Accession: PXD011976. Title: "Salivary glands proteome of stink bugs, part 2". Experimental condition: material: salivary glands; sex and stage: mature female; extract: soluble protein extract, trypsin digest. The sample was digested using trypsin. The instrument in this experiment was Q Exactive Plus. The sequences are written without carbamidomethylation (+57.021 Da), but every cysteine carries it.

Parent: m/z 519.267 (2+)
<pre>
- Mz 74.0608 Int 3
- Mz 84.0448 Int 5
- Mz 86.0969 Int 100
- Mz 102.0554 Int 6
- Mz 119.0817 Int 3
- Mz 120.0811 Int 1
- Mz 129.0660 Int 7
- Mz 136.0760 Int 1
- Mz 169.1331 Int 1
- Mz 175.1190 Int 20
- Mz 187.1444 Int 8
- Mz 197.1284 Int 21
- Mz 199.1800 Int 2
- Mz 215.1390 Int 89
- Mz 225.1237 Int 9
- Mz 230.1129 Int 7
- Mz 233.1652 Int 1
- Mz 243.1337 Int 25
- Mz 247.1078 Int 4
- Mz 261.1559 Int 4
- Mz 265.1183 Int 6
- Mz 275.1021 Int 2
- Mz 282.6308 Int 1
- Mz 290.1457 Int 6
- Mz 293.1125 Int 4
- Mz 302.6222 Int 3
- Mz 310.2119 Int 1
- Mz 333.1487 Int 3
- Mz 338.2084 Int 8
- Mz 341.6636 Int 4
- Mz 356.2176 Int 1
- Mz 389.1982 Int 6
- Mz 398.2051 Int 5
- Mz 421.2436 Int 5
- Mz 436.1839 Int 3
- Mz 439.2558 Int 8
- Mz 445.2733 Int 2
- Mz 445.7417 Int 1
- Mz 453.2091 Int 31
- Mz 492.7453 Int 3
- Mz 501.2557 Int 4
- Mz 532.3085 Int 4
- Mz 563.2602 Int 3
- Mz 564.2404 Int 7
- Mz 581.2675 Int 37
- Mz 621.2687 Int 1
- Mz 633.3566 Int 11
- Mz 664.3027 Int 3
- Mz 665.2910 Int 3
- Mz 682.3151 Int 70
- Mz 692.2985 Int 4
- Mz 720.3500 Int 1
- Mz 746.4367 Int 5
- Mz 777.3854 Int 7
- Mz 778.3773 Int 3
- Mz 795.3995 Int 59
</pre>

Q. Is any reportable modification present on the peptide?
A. None to report.

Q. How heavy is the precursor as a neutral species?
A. 1036.519 Da. Working: subtract the proton mass 1.00728 from the m/z, then multiply by 2.

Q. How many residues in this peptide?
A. Number of residues: 8.

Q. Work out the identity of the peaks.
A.
175.12	y1 +R
290.15	y2 +D
453.21	y3 +Y
581.27	y4 +Q
682.32	y5 +T
341.66	y5(2+)
795.40	y6 +L
398.21	y6(2+)
243.13	b2 +EI
356.22	b3 +L
436.18	y3-17
563.26	y4-18
564.24	y4-17
664.30	y5-18
665.29	y5-17
333.15	y5-17(2+)
777.39	y6-18
778.38	y6-17
389.20	y6-18(2+)
445.74	y7-18(2+)
225.12	b2-18
338.21	b3-18
439.26	b4-18
102.06	a1
215.14	a2
230.11	int(TQ)
74.06	T immonium
84.04	E-18 immonium
86.10	L/I immonium
136.08	Y immonium

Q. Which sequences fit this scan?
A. {"EILTQYDR": "very strong"}

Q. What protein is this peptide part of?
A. Small ribosomal subunit protein uS9 (NEZAVI_LOCUS3008, A0A9P0H215), residues 116 to 123.

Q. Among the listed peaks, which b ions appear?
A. b2 and b3.

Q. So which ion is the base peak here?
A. The ion observed at m/z 86.0969 is L/I immonium. It represents the immonium ion of leucine or isoleucine.

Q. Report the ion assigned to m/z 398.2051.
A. m/z 398.2051, ion y6(2+), the last 6 residues (LTQYDR), charge 2+.